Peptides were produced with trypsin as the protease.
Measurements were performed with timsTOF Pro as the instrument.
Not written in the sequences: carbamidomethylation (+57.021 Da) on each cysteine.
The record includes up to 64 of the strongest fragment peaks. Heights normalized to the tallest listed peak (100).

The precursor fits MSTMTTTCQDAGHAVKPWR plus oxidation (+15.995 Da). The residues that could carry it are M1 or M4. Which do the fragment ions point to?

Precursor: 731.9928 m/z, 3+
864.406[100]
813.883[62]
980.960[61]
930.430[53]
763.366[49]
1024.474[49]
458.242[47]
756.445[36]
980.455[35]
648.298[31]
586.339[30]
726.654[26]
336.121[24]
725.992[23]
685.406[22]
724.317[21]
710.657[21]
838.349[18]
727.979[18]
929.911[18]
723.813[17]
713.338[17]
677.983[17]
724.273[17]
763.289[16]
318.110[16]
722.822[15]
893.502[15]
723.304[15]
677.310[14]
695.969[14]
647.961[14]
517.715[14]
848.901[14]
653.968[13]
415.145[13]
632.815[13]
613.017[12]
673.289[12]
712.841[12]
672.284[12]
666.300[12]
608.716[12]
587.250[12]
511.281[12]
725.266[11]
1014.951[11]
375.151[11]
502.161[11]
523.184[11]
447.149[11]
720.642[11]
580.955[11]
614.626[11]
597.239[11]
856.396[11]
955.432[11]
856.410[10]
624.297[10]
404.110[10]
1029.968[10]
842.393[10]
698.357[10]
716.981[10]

The modification resides on M1; written in full, M[Oxidation]STMTTTCQDAGHAVKPWR. On the basis of b3 at 336.121, y16^2+ at 929.911 and y17^2+ at 980.455, the site that fits is M1, not M4.

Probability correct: 98%
Ion assignments:
318.110  b3-18
336.121  b3
458.242  y3
511.281  y9^2+
586.339  y4
632.815  y11^2+
653.968  y17^3+
685.406  y5
710.657  p-64^3+
712.841  y12^2+
713.338  y12^2+ M+1
725.992  p-18^3+
756.445  y6
763.366  y13^2+
813.883  y14^2+
864.406  y15^2+
893.502  y7
929.911  y16^2+
980.455  y17^2+
980.960  y17^2+ M+1
1014.951  y18-18^2+